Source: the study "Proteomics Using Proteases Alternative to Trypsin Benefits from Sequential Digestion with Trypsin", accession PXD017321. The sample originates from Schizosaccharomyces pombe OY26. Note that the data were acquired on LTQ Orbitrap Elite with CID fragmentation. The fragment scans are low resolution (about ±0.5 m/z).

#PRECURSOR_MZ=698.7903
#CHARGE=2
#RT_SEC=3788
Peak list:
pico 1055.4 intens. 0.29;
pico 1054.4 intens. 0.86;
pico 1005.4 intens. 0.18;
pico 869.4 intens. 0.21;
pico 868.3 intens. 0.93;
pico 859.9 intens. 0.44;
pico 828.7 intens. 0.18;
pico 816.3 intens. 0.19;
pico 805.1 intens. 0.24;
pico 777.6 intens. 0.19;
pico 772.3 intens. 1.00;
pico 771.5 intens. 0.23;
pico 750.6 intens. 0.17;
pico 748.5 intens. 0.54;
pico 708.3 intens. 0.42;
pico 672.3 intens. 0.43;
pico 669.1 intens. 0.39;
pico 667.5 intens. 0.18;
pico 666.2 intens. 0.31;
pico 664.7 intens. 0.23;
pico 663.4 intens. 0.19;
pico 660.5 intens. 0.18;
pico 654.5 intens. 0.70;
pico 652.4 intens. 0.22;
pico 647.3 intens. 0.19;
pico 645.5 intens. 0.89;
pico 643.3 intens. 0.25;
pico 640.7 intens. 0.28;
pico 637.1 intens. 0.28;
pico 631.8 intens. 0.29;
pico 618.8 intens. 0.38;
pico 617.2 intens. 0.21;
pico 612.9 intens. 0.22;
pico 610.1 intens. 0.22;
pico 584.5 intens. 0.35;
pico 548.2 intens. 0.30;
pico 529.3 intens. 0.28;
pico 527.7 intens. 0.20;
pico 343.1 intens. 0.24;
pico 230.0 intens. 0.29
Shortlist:
#1 DNIWC(cam)C(cam)RSGSAA | 99%
Cleavages seen: 8 of 11 | Source protein: Probable proteasome subunit beta type-1 (pre3, O43063) | Location: 63-74 | Species: Schizosaccharomyces pombe | Neutral mass: 1395.566 Da | Residues whose order the peaks leave open: D1-N2, S8-S10
Fragment ions:
| m/z | ion |
|---|---|
| 230.0 | b2 |
| 343.1 | b3 |
| 527.7 | y9 2+ |
| 529.3 | b4 |
| 548.2 | y6 |
| 584.5 | y10 2+ |
| 618.8 | b10 2+ |
| 654.5 | b11 2+ |
| 672.3 | b5-NH3 |
| 708.3 | y7 |
| 868.3 | y8 |
| 869.4 | y8 M+1 |
| 1005.4 | b7 |
| 1054.4 | y9 |
| 1055.4 | y9 M+1 |